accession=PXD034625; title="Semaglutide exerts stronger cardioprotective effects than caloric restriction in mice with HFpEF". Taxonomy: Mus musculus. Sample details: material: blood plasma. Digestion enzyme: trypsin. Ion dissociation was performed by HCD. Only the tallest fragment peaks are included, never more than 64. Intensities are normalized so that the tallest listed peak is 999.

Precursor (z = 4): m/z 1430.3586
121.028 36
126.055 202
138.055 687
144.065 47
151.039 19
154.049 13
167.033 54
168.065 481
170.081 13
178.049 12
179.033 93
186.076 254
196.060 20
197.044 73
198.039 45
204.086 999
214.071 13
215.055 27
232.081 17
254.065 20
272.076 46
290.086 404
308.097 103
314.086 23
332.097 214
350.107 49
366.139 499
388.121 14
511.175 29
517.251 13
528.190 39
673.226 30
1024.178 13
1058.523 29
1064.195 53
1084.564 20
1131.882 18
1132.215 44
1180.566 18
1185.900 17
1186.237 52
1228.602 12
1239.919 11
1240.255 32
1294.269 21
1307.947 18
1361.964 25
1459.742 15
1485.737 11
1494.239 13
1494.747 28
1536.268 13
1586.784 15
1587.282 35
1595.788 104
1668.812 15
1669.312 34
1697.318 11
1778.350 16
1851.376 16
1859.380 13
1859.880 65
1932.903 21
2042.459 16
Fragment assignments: none made
Candidate peptides: unknown